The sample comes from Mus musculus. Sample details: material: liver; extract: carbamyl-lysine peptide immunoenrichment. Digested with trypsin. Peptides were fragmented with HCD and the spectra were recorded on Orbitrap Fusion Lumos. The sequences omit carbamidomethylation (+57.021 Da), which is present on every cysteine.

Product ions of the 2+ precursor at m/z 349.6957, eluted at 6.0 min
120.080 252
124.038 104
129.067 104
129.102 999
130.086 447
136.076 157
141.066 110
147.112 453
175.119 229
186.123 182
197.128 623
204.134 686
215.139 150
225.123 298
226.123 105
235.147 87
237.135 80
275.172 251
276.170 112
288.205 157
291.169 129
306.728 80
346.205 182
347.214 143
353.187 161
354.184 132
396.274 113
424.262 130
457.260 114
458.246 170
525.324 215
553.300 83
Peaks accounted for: y1+ = 147.11, y2+ = 204.13, y3+ = 275.17, y4+ = 346.21, b4+ = 353.19, y1-H2O+ = 129.10, y1-NH3+ = 130.09, y2-H2O+ = 186.12, b2-H2O+ = 141.07
Peptide call: ASPPAAGK (prob. 95%)
Modified residues: none; Molecular formula: C30H51N9O10; Precursor mass error: +1.4 ppm; Matched intensity: 48%